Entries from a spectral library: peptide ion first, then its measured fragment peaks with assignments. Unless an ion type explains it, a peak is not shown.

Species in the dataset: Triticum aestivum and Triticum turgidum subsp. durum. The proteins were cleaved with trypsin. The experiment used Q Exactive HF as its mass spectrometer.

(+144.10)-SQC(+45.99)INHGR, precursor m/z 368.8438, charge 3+
110.0713 91 immonium H
175.1194 40 y1
185.1027 34 y3++
232.1402 100 b1
360.2000 78 b2
363.1655 21 precursor-NH3+++
466.2184 47 y4-NH3
483.2400 45 y4
509.1959 71 b3
ID confidence: 99%

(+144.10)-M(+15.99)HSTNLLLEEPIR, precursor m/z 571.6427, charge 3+
102.0548 6 immonium E
110.0711 26 immonium H
145.1087 16 intact tag
158.0914 6 y1-NH3
175.1193 35 y1
183.1490 18 PI-CO internal
211.1447 8 PI internal
227.1024 7 EP internal
271.1761 12 y2-NH3
300.1376 11 b4-H2O++
357.1629 19 b5-H2O++
366.1657 55 b5++
368.2304 13 y3-NH3
385.2544 30 y3
514.2947 20 y4
643.3377 52 y5
731.3292 43 b5
756.4235 100 y6
780.4105 11 b6-CH4SO
816.4119 40 a6
844.4160 63 b6
869.5037 36 y7
ID confidence: 99%

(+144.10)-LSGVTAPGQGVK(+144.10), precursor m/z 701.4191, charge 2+
145.1090 6 intact tag
230.1984 2 a1
258.1936 3 b1
291.2139 5 y1
402.2450 3 b3
447.3010 4 y3
473.3173 3 a4
501.3127 11 b4
584.3509 3 b5-H2O
602.3570 3 b5
655.3801 3 b6-H2O
673.3950 6 b6
692.4078 2 precursor-H2O++
729.4362 26 y6
800.4719 5 y7
901.5177 12 y8
1057.6030 3 y10
1144.6324 6 y11
1401.8258 100 precursor
ID confidence: 99%